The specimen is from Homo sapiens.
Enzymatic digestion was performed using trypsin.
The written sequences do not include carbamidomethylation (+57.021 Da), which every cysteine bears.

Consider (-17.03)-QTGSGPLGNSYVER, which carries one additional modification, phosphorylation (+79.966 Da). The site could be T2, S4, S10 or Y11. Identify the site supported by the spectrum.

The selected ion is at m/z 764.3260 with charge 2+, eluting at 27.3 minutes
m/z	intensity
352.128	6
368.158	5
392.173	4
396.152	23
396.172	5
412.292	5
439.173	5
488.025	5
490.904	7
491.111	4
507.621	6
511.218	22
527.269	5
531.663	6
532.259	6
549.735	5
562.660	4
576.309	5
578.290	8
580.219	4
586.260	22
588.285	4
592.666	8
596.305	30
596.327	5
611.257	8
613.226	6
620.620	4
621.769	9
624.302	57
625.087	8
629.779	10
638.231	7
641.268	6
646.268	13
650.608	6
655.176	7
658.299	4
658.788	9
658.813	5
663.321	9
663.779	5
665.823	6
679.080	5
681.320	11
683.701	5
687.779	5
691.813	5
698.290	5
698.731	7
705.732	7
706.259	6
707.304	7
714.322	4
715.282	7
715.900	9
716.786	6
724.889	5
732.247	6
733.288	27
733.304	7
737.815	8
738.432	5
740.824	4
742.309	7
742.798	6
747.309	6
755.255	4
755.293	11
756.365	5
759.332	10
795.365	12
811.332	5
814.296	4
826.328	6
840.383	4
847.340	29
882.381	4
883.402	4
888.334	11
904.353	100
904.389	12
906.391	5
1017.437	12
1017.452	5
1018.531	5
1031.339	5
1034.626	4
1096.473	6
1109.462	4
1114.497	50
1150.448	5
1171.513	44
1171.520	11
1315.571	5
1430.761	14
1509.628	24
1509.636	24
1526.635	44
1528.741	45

The site that agrees with y4 at 646.268 and b10 at 882.381 is Y11 and not S10. Y11, not S4, is consistent with b7 at 624.302, y7 at 904.353 and y9 at 1114.497. Y11 accounts for b7 at 624.302, y7 at 904.353 and y9 at 1114.497, which T2 cannot do. Assigned site Y11: (-17.03)-QTGSGPLGNSY(+79.97)VER.

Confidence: very strong, 99%
Peak labels:
* 396.152 = b5-H2O
* 511.218 = b6
* 586.260 = y10++
* 596.305 = a7
* 624.302 = b7
* 629.779 = y11++
* 646.268 = y4
* 658.299 = y12++
* 663.321 = b8-H2O
* 681.320 = b8
* 715.282 = y5-H2O
* 733.288 = y5
* 795.365 = b9
* 847.340 = y6
* 882.381 = b10
* 904.353 = y7
* 1017.437 = y8
* 1096.473 = y9-H2O
* 1114.497 = y9
* 1171.513 = y10
* 1315.571 = y12